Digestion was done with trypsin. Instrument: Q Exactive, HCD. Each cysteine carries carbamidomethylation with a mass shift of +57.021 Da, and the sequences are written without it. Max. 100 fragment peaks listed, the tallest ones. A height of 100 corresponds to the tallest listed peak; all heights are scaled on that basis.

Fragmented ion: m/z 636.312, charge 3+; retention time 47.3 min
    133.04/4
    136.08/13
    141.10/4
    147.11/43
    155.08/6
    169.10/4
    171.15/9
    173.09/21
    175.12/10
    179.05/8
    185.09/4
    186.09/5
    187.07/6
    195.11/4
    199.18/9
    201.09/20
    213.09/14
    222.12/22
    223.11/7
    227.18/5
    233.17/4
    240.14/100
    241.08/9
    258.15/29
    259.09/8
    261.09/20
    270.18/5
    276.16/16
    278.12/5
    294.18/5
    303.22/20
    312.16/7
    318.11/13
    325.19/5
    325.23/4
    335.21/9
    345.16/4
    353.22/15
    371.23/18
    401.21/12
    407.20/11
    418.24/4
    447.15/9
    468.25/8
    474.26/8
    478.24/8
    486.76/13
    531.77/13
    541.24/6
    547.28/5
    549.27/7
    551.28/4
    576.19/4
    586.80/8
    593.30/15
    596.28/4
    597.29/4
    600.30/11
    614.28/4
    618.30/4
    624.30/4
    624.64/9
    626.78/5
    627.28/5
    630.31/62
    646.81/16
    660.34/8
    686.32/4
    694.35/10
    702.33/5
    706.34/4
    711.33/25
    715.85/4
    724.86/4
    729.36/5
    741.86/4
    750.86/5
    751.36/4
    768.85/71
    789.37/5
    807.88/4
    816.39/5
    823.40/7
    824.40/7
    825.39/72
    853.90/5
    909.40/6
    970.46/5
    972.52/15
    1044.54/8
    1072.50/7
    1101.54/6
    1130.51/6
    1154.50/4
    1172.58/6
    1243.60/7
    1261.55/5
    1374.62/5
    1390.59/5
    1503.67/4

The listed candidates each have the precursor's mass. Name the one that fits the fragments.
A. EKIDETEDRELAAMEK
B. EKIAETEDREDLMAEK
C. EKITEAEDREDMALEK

A

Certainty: secure
Assigned peaks: 147.11 = y1, 240.14 = b2-18, 258.15 = b2, 276.16 = y2, 353.22 = b3-18, 371.23 = b3, 407.20 = y3, 468.25 = b4-18, 474.26 = y8^2, 478.24 = y4, 531.77 = y9^2, 549.27 = y5, 593.30 = y15^3, 596.28 = y10^2, 597.29 = b5-18, 614.28 = b10-18^2, 630.31 = p-18^3, 646.81 = y11^2, 702.33 = y12-18^2, 706.34 = b12-18^2, 711.33 = y12^2, 741.86 = b13-18^2, 750.86 = b13^2, 768.85 = y13^2, 816.39 = b14^2, 825.39 = y14^2